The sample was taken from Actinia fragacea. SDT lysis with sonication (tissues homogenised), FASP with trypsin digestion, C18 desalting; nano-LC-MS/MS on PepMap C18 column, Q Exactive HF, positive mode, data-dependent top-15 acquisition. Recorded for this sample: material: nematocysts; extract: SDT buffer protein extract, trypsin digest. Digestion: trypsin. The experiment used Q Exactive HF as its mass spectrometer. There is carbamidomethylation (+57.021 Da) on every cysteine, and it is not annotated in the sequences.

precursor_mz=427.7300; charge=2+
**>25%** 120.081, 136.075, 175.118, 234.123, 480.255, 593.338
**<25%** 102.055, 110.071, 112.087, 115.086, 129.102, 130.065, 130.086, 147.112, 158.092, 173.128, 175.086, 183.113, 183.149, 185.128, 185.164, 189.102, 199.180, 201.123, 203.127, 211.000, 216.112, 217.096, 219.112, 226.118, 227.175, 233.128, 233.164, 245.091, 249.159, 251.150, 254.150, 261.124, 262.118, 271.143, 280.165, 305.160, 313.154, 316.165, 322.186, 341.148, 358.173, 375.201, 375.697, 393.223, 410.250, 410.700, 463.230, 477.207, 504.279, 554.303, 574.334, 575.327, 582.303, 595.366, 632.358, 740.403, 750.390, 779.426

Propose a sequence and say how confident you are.
NFLSAFR, high, 99%

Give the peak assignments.
mz,ion
175.118,y_1
322.186,y_2
393.223,y_3
480.255,y_4
593.338,y_5
740.403,y_6
262.118,b_2
375.201,b_3
158.092,y_1-NH3
305.160,y_2-NH3
463.230,y_4-NH3
575.327,y_5-H2O
245.091,b_2-NH3
358.173,b_3-NH3
234.123,a_2
173.128,int(LS-CO)
183.113,int(LS-H2O)
201.123,int(LS)
219.112,int(AF)
112.087,immonium R-NH3
120.081,immonium F

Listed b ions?
b2 and b3.